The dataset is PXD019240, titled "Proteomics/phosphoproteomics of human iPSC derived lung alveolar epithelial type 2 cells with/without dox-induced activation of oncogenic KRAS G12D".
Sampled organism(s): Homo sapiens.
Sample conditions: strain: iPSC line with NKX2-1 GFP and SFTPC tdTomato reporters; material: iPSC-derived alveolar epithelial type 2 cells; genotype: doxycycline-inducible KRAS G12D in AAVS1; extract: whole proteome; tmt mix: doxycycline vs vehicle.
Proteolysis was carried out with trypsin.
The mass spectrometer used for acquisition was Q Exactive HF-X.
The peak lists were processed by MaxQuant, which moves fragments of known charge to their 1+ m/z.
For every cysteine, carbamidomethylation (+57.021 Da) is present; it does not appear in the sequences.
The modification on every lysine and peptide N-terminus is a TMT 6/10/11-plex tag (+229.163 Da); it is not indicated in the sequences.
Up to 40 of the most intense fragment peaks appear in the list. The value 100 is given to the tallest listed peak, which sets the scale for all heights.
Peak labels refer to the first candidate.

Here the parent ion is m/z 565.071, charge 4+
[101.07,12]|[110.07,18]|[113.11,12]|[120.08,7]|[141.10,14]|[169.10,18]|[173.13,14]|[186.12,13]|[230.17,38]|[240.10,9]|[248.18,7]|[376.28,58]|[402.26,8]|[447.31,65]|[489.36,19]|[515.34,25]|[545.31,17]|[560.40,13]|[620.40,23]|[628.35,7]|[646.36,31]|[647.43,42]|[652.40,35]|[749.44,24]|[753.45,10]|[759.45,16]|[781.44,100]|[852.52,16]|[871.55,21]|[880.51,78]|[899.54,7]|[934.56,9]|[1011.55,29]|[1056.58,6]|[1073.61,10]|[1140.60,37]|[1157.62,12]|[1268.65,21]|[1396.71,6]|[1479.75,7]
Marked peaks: 101.07 is imm(Q), 110.07 is imm(H), 230.17 is tag ion, 376.28 is y(1), 402.26 is b(2), 447.31 is y(2), 515.34 is b(3), 560.40 is y(3), 647.43 is y(4), 652.40 is b(4), 753.45 is a(5), 781.44 is b(5), 852.52 is a(6), 880.51 is b(6), 1011.55 is b(7), 1140.60 is b(8), 1268.65 is b(9), 1396.71 is b(10), 1479.75 is b(11)-H2O
Sequence: TAIHEVMEQQTISIAK (0.99)
Share of listed intensity explained: 68%; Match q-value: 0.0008; Residues whose order the peaks leave open: T1-A2, T11-I12